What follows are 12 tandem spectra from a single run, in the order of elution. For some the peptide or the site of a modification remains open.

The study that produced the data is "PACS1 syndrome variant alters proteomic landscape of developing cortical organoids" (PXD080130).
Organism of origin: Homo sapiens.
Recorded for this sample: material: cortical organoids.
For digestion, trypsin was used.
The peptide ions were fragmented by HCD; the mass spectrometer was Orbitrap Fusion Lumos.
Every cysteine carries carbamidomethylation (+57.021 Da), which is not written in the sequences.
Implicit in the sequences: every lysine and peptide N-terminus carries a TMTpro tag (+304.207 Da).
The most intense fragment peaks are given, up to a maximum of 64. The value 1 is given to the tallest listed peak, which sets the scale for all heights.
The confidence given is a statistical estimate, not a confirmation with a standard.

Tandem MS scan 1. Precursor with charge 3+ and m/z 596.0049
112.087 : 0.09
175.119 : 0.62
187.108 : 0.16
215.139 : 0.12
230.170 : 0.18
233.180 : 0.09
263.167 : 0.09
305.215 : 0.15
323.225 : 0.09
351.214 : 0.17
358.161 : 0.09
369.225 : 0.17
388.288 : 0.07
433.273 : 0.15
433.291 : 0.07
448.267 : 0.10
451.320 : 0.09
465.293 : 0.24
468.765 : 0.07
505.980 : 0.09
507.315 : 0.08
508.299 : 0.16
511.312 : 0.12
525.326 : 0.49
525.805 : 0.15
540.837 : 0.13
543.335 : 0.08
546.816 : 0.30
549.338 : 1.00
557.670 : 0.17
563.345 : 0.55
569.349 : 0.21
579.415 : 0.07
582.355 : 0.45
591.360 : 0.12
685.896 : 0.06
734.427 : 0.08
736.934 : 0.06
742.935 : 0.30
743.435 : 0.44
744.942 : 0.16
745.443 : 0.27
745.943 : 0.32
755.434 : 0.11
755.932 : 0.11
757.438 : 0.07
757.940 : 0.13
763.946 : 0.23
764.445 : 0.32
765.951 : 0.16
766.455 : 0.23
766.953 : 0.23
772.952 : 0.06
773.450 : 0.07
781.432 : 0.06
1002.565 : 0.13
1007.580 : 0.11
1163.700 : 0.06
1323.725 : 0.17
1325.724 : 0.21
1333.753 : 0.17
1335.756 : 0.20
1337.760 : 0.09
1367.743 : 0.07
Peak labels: y1 175.119, y4 525.326, y4²⁺ 263.167, b1 433.273, b2²⁺ 433.291, b4²⁺ 540.837, y4-H2O 507.315, y4-NH3 508.299, b5-H3PO4 1163.700, b5-H3PO4²⁺ 582.355, parent-H3PO4³⁺ 563.345, internal PPR 351.214, imm. R-NH3 112.087, tag ion 305.215
Call: QKSQT[+79.9663]PPRR, near certain, 98%
Protein match: Serine/arginine repetitive matrix protein 2 (SRRM2, Q9UQ35)
Precursor neutral mass: 1784.993 Da

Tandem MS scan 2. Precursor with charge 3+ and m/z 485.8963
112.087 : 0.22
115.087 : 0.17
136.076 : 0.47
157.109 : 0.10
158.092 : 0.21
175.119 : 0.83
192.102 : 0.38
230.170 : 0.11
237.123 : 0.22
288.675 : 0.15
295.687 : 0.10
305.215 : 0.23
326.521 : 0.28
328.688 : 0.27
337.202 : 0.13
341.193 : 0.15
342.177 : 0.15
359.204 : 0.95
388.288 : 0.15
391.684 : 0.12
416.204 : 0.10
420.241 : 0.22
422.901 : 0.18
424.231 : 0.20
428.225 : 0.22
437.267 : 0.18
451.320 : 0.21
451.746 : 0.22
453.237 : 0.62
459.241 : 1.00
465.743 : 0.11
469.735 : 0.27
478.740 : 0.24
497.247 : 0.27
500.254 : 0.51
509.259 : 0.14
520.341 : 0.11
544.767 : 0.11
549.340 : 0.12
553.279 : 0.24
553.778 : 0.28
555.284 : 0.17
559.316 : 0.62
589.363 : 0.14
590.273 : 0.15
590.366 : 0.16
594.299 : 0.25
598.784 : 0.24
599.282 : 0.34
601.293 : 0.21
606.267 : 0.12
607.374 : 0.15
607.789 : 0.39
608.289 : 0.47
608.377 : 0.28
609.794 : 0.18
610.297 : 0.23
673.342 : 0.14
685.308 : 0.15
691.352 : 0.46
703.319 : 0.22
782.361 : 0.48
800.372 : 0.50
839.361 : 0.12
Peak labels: y1 175.119, y3 359.204, b1 420.241, b2²⁺ 288.675, b3²⁺ 337.202, b5²⁺ 465.743, y1-H2O 157.109, y1-NH3 158.092, y3-H2O 341.193, y3-NH3 342.177, y4-H3PO4 428.225, y6-H3PO4 685.308, y7-H3PO4 782.361, y7-H3PO4²⁺ 391.684, y8-H3PO4²⁺ 469.735, b2-NH3 559.316, b3-NH3²⁺ 328.688, b6-H3PO4²⁺ 500.254, parent-H3PO4³⁺ 453.237, imm. R-NH3 112.087, tag ion 305.215
Call: DRPPCS[+79.9663]PSR, near certain, 99%
Protein match: Polypyrimidine tract-binding protein 3 (PTBP3, O95758)
Precursor neutral mass: 1454.667 Da

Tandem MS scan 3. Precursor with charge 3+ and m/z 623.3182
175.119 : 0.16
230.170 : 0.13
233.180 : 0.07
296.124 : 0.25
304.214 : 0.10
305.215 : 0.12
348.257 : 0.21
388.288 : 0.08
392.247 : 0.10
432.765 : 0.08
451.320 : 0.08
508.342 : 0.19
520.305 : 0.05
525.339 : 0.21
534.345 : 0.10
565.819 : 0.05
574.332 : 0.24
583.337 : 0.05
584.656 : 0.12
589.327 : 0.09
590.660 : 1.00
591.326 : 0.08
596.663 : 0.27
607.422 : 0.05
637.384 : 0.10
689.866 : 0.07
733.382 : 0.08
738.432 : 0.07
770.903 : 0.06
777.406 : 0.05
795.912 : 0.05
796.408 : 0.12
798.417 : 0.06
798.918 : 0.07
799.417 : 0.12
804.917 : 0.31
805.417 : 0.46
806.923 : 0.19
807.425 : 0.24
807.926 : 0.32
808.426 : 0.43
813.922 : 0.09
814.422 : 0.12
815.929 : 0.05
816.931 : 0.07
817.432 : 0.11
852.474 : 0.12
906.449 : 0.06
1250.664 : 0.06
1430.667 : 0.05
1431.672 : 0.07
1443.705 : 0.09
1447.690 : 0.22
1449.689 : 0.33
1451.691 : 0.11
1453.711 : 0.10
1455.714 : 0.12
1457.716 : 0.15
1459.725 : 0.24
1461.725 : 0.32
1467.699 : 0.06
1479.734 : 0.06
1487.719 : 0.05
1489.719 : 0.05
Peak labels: y1 175.119, y2 607.422, y2²⁺ 304.214, y4²⁺ 432.765, y7²⁺ 591.326, b1 392.247, b2 520.305, y8-H3PO4 1250.664, y9-H3PO4²⁺ 689.866, b3-H3PO4 589.327, b5-H3PO4 777.406, b6-H3PO4 906.449, parent-H3PO4³⁺ 590.660, tag ion 305.215
Call: SQS[+79.9663]TSEQEKR, very likely, 90% or SQSTS[+79.9663]EQEKR, long shot, 5%
The doubt is over which residue is modified.
Protein match: Breakpoint cluster region protein (BCR, P11274)
Precursor neutral mass: 1866.933 Da

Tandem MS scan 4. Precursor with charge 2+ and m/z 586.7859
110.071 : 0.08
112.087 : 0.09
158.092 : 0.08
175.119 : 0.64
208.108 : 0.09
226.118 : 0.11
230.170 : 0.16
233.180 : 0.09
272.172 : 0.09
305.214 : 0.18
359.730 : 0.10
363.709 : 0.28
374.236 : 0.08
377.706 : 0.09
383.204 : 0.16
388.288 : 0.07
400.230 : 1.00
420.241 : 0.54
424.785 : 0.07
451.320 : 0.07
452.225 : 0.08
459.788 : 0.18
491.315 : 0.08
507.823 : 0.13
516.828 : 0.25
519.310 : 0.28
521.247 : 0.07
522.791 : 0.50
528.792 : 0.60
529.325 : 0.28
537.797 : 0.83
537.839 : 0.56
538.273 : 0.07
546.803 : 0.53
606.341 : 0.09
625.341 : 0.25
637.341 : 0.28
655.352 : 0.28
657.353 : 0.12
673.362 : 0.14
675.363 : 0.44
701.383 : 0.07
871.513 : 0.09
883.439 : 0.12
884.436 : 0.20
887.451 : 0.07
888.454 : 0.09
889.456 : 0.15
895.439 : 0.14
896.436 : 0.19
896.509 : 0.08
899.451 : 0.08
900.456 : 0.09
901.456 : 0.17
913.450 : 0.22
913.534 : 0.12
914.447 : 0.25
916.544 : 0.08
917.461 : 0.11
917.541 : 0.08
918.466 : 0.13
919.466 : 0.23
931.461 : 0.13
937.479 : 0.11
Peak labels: y1 175.119, y3 400.230, b1 420.241, b2 519.310, b3 606.341, y1-NH3 158.092, y3-NH3 383.204, y6-H3PO4 655.352, b4-H3PO4 675.363, a2 491.315, parent-H3PO4²⁺ 537.797, imm. R-NH3 112.087, tag ion 305.214
Call: DVSS[+79.9663]PQR, near certain, 99%
Protein match: Tubulinyl-Tyr carboxypeptidase 1 (VASH1, Q7L8A9)
Precursor neutral mass: 1171.557 Da

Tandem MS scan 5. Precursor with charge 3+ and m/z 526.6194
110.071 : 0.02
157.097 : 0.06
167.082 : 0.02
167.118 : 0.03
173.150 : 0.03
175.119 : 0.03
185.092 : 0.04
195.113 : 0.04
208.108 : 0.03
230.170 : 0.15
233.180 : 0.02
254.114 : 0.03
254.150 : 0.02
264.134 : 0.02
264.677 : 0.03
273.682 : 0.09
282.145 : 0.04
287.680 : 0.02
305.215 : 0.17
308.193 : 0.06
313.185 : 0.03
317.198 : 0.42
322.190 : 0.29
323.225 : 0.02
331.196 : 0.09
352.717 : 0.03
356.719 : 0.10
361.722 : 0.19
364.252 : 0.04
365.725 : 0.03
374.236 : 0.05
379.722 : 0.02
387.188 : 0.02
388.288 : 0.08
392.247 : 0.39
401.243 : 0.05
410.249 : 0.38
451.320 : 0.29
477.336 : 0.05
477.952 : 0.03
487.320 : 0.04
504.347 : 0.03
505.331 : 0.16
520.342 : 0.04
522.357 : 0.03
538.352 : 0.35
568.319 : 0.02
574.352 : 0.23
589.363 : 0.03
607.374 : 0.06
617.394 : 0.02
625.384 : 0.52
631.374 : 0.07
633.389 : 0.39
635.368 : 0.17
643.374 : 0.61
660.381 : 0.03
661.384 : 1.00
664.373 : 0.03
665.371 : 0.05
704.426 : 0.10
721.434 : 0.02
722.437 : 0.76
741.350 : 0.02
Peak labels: y1 451.320, y2 538.352, y3 625.384, y4 722.437, y4²⁺ 361.722, y5²⁺ 410.249, b1 392.247, b2 505.331, y2-H2O 520.342, y3-H2O 607.374, y4-H2O 704.426, y4-H2O²⁺ 352.717, y5-H2O²⁺ 401.243, b2-H2O 487.320, b3-H3PO4 574.352, b4-H3PO4 661.384, b4-H2O 741.350, a1 364.252, a2 477.336, internal SP-CO 157.097, internal SP-H2O 167.082, internal PP-CO 167.118, internal SP 185.092, internal PP 195.113, internal SPP-H2O 264.134, internal SPP 282.145, tag ion 305.215
Call: SLS[+79.9663]SPPSSK, very likely, 90% or SLSS[+79.9663]PPSSK, long shot, 10%
The doubt is over which residue is modified.
Protein match: Nuclear factor 1 B-type (NFIB, O00712)
Precursor neutral mass: 1576.836 Da

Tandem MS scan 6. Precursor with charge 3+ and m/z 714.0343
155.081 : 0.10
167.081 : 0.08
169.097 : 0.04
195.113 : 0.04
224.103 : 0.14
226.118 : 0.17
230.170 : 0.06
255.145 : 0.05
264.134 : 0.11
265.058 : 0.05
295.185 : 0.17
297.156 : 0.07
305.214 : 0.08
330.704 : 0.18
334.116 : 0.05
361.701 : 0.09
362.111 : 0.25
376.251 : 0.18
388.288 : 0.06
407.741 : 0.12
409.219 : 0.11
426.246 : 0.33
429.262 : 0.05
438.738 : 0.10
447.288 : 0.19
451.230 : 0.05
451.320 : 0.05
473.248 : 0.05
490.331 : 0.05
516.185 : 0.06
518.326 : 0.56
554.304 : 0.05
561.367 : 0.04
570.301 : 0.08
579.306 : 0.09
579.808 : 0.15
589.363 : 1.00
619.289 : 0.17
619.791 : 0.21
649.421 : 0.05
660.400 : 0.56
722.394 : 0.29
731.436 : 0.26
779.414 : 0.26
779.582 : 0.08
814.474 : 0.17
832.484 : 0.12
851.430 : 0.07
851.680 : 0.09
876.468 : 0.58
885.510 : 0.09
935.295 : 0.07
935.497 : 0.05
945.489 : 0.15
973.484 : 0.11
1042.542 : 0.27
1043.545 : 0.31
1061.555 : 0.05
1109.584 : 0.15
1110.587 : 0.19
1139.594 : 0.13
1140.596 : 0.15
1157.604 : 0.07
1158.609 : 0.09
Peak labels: y4 426.246, y5 554.304, y7 722.394, y7²⁺ 361.701, y8 779.414, y9 876.468, y9²⁺ 438.738, y12²⁺ 619.289, b1 376.251, b2 447.288, b3 518.326, b4 589.363, b5 660.400, b6 731.436, b7 832.484, y2-NH3 255.145, y4-NH3 409.219, y10-H3PO4 945.489, y10-H3PO4²⁺ 473.248, y11-H3PO4 1042.542, y12-H3PO4 1139.594, y12-H3PO4²⁺ 570.301, b7-H2O 814.474, b8-H2O 885.510, a3 490.331, a4 561.367, internal PG 155.081, internal AP 169.097, internal PP 195.113, internal QP 226.118, internal PS[+79.9663] 265.058, internal PAQ 297.156, internal PPS[+79.9663] 362.111, internal PGPAQ 451.230, internal PPS[+79.9663]PG 516.185, tag ion 305.214, y12²⁺ iso1 619.791, y11-H3PO4 iso1 1043.545, y12-H3PO4 iso1 1140.596
Call: AAAAAATAPPS[+79.9663]PGPAQPGPR, near certain, 99%
Protein match: Sterile alpha motif domain-containing protein 1 (SAMD1, Q6SPF0)
Precursor neutral mass: 2139.081 Da

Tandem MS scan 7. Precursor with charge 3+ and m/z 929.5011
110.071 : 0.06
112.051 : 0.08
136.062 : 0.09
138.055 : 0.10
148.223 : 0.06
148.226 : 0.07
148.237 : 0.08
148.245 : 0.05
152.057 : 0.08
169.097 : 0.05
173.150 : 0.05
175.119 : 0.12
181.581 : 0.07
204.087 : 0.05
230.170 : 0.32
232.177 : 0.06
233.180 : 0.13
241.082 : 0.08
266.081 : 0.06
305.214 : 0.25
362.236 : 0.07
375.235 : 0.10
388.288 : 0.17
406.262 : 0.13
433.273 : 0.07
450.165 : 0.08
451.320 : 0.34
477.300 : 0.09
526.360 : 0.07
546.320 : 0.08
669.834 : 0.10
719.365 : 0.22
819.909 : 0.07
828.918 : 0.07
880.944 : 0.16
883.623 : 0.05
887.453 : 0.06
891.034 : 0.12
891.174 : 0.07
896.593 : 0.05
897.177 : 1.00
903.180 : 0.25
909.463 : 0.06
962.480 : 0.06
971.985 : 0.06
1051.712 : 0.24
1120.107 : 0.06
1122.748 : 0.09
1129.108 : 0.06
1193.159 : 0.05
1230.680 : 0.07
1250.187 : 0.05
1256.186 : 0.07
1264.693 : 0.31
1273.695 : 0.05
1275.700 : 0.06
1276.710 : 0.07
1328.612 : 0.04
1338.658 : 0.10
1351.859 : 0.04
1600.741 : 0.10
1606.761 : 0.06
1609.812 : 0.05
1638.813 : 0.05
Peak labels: y1 451.320, y2 883.623, y4 1051.712, y4²⁺ 526.360, y5 1122.748, b1 406.262, b2 477.300, b3-H3PO4 546.320, b6-H3PO4 909.463, b10-H3PO4 1338.658, b10-H3PO4²⁺ 669.834, tag ion 305.214
Call: TAS[+79.9663]FSESRADEVAPAKK, likely, 80% or TASFS[+79.9663]ESRADEVAPAKK, long shot, 10% or TASFSES[+79.9663]RADEVAPAKK, long shot, 5%
The doubt is over which residue is modified.
Protein match: ATP-citrate synthase (ACLY, P53396)
Precursor neutral mass: 2785.481 Da

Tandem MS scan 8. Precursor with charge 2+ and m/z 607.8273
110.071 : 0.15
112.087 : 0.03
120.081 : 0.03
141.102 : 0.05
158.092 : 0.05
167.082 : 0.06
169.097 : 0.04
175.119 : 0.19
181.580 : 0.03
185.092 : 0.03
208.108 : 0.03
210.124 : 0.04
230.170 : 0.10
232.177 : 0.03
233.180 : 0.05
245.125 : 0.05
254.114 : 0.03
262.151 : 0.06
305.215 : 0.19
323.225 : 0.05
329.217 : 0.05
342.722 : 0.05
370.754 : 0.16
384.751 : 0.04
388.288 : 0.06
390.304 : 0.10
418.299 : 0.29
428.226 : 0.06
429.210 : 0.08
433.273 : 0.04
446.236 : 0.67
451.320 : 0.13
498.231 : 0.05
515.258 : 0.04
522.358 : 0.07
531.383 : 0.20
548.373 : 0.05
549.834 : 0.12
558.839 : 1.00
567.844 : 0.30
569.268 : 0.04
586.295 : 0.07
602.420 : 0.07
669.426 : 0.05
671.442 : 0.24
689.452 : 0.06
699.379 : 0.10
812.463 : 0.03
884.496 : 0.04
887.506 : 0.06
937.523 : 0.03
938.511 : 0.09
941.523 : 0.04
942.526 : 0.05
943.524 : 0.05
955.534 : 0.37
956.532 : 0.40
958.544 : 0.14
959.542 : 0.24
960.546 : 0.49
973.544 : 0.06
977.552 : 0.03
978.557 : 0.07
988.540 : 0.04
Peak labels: y1 175.119, y2 262.151, y4 446.236, b1 418.299, b2 531.383, b3 602.420, y1-NH3 158.092, y2-NH3 245.125, y4-H2O 428.226, y4-NH3 429.210, y5-H3PO4 515.258, y6-H3PO4 586.295, y7-H3PO4 699.379, b4-H3PO4 671.442, a1 390.304, parent-H3PO4²⁺ 558.839, internal PS-H2O 167.082, internal PS 185.092, imm. R-NH3 112.087, tag ion 305.215
Call: LLAS[+79.9663]PSSR, near certain, 99%
Protein match: Condensin complex subunit 2 (NCAPH, Q15003)
Precursor neutral mass: 1213.640 Da

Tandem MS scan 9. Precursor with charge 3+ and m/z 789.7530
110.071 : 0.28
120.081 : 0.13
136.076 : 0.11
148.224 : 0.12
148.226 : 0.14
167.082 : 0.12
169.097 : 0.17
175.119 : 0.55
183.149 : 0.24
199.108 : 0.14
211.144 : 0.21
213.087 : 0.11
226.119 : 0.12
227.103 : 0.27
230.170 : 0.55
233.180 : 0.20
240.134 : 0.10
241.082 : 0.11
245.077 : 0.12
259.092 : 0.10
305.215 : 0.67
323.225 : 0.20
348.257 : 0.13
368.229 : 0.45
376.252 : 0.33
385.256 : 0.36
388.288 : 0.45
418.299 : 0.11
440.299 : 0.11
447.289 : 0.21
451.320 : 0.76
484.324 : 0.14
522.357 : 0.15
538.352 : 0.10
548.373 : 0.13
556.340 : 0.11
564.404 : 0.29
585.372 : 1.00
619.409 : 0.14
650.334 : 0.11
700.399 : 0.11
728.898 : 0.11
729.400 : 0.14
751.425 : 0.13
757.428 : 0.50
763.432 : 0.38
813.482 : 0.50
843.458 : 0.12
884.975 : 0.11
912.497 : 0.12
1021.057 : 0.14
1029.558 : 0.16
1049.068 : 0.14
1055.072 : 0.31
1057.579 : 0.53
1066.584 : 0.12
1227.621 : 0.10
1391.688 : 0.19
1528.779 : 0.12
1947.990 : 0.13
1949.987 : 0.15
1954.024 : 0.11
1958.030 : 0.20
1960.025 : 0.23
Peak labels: y1 175.119, y3 385.256, y4 484.324, y5 585.372, y6 700.399, y7 813.482, y9 1029.558, b1 376.252, b2 447.289, b3²⁺ 440.299, y3-NH3 368.229, y11-H3PO4 1227.621, b5-H3PO4²⁺ 556.340, b8-H3PO4²⁺ 728.898, a1 348.257, imm. Y 136.076, tag ion 305.215, b8-H3PO4²⁺ iso1 729.400
Call: AAKYS[+79.9663]ETDLDTVPLR, near certain, 99%
Protein match: PH and SEC7 domain-containing protein 1 (PSD, A5PKW4)
Precursor neutral mass: 2366.237 Da

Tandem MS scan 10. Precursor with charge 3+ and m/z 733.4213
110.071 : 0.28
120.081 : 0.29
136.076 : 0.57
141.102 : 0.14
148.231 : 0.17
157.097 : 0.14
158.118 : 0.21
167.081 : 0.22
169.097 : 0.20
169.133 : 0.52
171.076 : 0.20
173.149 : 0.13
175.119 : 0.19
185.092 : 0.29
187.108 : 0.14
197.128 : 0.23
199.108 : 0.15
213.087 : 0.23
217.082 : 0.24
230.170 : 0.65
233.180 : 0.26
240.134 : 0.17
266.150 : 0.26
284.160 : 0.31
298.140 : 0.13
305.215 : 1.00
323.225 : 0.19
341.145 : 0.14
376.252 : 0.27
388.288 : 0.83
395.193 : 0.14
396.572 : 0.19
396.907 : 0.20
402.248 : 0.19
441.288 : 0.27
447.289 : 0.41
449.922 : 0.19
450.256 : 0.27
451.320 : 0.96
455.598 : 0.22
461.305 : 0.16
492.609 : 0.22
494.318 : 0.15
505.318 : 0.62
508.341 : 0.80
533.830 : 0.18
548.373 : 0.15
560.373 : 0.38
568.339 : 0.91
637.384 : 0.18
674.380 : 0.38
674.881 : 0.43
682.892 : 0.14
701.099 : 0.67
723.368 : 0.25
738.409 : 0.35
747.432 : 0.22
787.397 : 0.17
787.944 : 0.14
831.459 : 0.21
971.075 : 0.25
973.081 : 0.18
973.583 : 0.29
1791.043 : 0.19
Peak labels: y1 451.320, y6²⁺ 494.318, b1 376.252, b5 747.432, a3 548.373, tag ion 305.215
Call: ASIGNIALS[+79.9663]PSPVRK, very likely, 85%
Protein match: SH3-containing GRB2-like protein 3-interacting protein 1 (SGIP1, Q9BQI5)
Precursor neutral mass: 2197.242 Da

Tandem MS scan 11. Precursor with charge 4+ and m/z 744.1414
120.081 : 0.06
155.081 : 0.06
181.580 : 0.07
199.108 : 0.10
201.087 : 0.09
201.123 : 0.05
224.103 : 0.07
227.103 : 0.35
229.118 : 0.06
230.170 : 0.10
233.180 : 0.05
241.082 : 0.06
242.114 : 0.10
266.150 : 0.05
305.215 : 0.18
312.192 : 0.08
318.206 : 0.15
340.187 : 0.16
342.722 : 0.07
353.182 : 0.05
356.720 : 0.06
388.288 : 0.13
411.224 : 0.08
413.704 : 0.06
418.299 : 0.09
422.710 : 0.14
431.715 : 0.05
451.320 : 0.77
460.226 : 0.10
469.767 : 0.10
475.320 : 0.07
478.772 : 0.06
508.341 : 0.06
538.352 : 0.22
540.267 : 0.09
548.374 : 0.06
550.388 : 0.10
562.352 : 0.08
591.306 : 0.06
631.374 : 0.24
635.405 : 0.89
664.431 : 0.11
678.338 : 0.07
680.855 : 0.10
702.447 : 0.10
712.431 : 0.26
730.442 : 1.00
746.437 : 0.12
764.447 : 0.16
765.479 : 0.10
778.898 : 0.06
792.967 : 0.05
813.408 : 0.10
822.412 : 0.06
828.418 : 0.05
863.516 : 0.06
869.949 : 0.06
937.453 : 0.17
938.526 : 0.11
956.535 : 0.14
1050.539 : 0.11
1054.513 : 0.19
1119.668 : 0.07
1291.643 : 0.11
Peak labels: y1 451.320, y2 550.388, y3 664.431, y4 765.479, y8 1119.668, y13²⁺ 792.967, b4 591.306, b5 678.338, b8 937.453, b9 1050.539, b12-H3PO4 1291.643, tag ion 305.215
Call: GDGGSTTGLSAT[+79.9663]PPASLPGSLTNVK, toss-up, 45% or GDGGSTTGLS[+79.9663]ATPPASLPGSLTNVK, long shot, 25% or GDGGST[+79.9663]TGLSATPPASLPGSLTNVK, long shot, 10%
The doubt is over which residue is modified.
Protein match: Serine/threonine-protein kinase B-raf (BRAF, P15056)
Precursor neutral mass: 2972.536 Da

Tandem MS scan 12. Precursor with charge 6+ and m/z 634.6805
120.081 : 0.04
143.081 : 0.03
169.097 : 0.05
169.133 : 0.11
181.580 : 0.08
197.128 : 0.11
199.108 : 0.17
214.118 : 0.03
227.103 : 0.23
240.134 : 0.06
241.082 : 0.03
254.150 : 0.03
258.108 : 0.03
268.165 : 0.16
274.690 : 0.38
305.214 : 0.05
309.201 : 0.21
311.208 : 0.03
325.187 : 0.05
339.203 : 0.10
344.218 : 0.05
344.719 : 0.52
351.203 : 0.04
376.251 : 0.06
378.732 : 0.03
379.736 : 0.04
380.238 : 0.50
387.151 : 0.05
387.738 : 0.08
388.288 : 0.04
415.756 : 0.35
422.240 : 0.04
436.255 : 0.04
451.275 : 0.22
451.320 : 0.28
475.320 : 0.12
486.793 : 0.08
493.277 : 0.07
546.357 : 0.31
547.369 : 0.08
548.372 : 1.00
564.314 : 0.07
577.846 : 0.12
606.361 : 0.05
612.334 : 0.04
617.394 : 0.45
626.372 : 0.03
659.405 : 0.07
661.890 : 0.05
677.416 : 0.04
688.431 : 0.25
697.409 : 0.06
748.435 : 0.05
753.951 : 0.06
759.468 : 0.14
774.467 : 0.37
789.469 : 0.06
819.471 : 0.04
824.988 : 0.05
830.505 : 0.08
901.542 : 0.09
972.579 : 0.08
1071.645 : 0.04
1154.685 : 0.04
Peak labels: y1 451.320, y2 548.372, y2²⁺ 274.690, y3 677.416, y4 774.467, y4²⁺ 387.738, b1 376.251, b2 475.320, b3 546.357, b4 617.394, b5 688.431, b6 759.468, b7 830.505, b8 901.542, b9 972.579, b10 1071.645, y3-H2O 659.405, y4-H2O²⁺ 378.732, b11-H3PO4 1154.685, internal AA 143.081, internal PA 169.097, internal PV-CO 169.133, internal PV 197.128, internal EP-CO 199.108, internal AAA 214.118, internal EP 227.103, internal PAA 240.134, internal QE 258.108, internal PVA 268.165, internal PVAA 339.203, internal QEE 387.151, internal PVAAP 436.255, tag ion 305.214
Call: AVAAAAAAAVT[+79.9663]PAAIAAATTTLAQEEPVAAPEPK, very likely, 90%
Protein match: Serine/arginine repetitive matrix protein 1 (SRRM1, Q8IYB3)
Precursor neutral mass: 3802.039 Da